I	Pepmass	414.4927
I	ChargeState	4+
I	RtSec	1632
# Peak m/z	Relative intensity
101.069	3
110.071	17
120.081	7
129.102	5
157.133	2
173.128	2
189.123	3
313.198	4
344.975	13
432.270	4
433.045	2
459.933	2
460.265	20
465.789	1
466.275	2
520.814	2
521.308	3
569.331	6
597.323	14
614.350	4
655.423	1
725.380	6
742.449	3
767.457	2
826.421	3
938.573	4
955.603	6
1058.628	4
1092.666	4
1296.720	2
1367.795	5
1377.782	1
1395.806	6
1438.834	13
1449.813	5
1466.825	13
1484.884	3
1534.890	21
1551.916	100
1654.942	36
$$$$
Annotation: 1654.94 (prec), 460.27 (b4), 110.07 (H immonium), 597.32 (b5), 1438.83 (a13), 1466.83 (b13), 120.08 (F immonium), 725.38 (b6), 1395.81 (b12), 569.33 (a5), 1367.80 (a12), 1449.81 (b13-NH3), 1058.63 (y10), 313.20 (b3), 432.27 (a4), 826.42 (b7), 521.31 (y10-NH3++), 189.12 (y2), 101.07 (Q immonium), 1296.72 (b11), 520.81 (y10-H2O++), 465.79 (y9++), 1377.78 (b12-H2O)
Hits:
#1 RGVFHQTVSRKVALG (0.99)
Modifications: none; Backbone bonds with an ion: 8 of 14; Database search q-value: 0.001; Species: Homo sapiens; Neutral mass: 1653.942 Da; Order not shown by the fragments: R1-V3, V8-K11, L14-G15

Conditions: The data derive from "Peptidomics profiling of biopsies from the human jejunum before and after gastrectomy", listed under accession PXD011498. In terms of species, the sample is from Homo sapiens. The study asks whether the peptide hormone content of the human jejunum changes after total gastrectomy, which could explain the raised plasma GLP-1 and PYY seen after surgery. Jejunal biopsies taken at surgery were compared with endoscopic biopsies from the same site after surgery, using intact-peptide LC-MS/MS. The workflow contained no protease digestion step. Measurements were performed with Q Exactive as the instrument.